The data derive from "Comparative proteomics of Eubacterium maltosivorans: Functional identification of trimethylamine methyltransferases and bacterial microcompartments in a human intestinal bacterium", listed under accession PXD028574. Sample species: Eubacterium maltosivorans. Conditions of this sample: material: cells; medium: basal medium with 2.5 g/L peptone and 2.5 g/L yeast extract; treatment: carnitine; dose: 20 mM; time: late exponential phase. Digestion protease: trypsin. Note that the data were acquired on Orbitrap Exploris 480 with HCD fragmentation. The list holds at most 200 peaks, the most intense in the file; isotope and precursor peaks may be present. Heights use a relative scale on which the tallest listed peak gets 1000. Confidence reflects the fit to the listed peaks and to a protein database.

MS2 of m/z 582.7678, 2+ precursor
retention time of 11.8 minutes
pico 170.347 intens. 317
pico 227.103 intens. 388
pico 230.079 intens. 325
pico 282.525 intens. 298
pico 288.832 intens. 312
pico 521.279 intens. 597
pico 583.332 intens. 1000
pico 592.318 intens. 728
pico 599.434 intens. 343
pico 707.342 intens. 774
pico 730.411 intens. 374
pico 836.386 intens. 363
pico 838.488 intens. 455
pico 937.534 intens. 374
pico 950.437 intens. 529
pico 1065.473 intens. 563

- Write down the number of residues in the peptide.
  The peptide has 11 residues.

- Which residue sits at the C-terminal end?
  The residue is arginine (R).

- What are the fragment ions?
  y5 = 521.279, y6 = 592.318, y7 = 707.342, y8 = 836.386, y9 = 950.437, y10 = 1065.473

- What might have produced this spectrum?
  1) VDNEDAFAAGR (confidence 0.99)